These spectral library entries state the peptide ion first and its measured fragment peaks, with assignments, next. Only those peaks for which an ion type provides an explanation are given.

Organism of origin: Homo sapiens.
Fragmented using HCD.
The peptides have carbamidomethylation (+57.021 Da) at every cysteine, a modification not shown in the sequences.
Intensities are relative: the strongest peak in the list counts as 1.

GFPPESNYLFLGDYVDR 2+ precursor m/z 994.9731
120.081=0.03 (imm. F); 136.076=0.05 (imm. Y);
175.120=0.12 (y1); 177.103=0.04 (a2);
227.103=0.02 (internal PE); 324.156=0.04 (internal PPE);
525.234=0.02 (internal PPESN); 552.281=0.10 (y4);
724.328=0.07 (y6); 837.410=0.06 (y7);
844.403=0.06 (y14++); 883.932=0.01 (y15-H2O++);
884.421=0.04 (y15-NH3++); 892.932=0.75 (y15++);
893.432=1.00 (y15++ iso1); 984.475=0.08 (y8);
1097.564=0.05 (y9); 1260.641=0.03 (y10);
1374.671=0.03 (y11); 1461.715=0.05 (y12);
1784.848=0.02 (y15)
Probability correct: 99%

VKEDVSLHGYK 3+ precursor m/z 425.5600
110.072=0.38 (imm. H); 129.103=1.00 (y1-H2O);
130.086=0.15 (y1-NH3); 136.076=0.08 (imm. Y);
147.113=0.23 (y1); 187.108=0.12 (internal VS);
195.087=0.11 (internal HG); 227.066=0.05 (internal ED-H2O);
245.077=0.13 (internal ED); 252.632=0.27 (y4++);
309.171=0.09 (y5++); 310.175=0.09 (y2);
352.690=0.12 (y6++); 358.151=0.04 (internal HGY);
367.197=0.51 (y3); 392.538=0.04 (y10+++);
395.203=0.05 (internal SLHG); 402.225=0.17 (y7++);
472.246=0.05 (b4); 504.257=0.53 (y4);
515.255=0.27 (y9-H2O++); 524.261=0.17 (y9++);
579.795=0.11 (y10-NH3++); 588.307=0.36 (y10++);
617.338=0.12 (y5); 704.374=0.41 (y6);
803.434=0.11 (y7); 918.478=0.18 (y8);
1029.503=0.05 (y9-H2O); 1047.513=0.12 (y9)
Probability correct: 90%